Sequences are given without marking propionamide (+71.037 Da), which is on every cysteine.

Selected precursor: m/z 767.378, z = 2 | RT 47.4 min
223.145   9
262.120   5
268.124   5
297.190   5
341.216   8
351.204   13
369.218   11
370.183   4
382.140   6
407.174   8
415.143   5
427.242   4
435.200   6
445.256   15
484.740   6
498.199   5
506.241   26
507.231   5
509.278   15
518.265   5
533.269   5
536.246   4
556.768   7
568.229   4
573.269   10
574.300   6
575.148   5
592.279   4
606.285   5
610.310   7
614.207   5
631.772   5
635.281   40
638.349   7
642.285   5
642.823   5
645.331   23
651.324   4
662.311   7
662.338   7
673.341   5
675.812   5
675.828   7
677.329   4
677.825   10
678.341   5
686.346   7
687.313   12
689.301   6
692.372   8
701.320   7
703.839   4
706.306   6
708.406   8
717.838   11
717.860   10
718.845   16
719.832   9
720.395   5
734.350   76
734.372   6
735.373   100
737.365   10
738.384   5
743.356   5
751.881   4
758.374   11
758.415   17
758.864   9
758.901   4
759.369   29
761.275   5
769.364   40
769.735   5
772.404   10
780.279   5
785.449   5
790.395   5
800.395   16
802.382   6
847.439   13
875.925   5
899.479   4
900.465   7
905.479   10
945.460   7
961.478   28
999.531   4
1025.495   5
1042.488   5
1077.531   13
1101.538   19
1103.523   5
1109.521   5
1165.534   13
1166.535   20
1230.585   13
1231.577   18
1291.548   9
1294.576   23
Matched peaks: 435.200 y3 | 506.241 y4 | 573.269 b5 | 635.281 y5 | 687.313 b6 | 703.839 y12++ | 734.350 y6 | 758.374 p-H2O++ | 758.864 p-NH3++ | 772.404 a7 | 800.395 b7 | 847.439 y7 | 961.478 y8 | 1230.585 b11
Match: (+27.99)-VKEGMNIVEAMER
Probability: 50%
Other candidates: VK(+27.99)EGMNIVEAMER (15%)
The doubt is over which residue is modified.

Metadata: The sample material stems from Homo sapiens. Recorded for this sample: material: cerebral cortex; clinical group: Alzheimer disease; extract: sarkosyl-insoluble fraction. Proteins were cut into peptides with trypsin. Which instrument? timsTOF Pro.